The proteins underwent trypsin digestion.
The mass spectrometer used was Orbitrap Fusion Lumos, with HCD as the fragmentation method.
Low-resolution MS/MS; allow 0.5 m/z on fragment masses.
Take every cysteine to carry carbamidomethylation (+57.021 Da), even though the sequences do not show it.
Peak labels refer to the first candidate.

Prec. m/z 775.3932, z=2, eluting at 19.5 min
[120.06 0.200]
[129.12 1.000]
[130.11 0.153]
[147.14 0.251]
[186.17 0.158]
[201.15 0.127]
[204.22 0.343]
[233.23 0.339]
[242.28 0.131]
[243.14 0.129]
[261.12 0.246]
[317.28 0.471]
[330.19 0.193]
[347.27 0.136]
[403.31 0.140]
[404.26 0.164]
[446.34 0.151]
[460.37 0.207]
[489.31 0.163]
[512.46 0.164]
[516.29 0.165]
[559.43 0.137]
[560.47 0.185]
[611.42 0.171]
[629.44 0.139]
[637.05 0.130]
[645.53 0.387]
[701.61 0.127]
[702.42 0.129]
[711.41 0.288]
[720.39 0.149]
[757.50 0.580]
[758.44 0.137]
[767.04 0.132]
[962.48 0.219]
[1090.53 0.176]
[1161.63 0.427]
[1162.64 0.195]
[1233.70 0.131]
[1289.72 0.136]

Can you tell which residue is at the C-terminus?
Lysine, symbol K.

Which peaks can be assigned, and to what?
y1 +K (147.14) | y2 +G (204.22) | y3 +L (317.28) | y5 +GD (489.31) | y7 +CA (720.39) | y9 +NQ (962.48) | y10 +Q (1090.53) | y11 +A (1161.63) | y12 +K (1289.72) | y12(2+) (645.53) | b2 +FL (261.12) | b4 +KA (460.37) | b6 +QN (702.42) | b11 (1233.70) | y1-18 (129.12) | y2-18 (186.17) | a2 (233.23) | y6 or a5 (560.47) | y11 13C (1162.64)

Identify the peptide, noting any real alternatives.
1. FLKAQNQCAGDLGK	confident

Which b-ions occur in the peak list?
b2, b4, b6 and b11.

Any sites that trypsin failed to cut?
It contains 1, located after K3.

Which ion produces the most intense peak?
mz=129.12; ion=y1-18; description=the last residue (K), charge 1+ after loss of water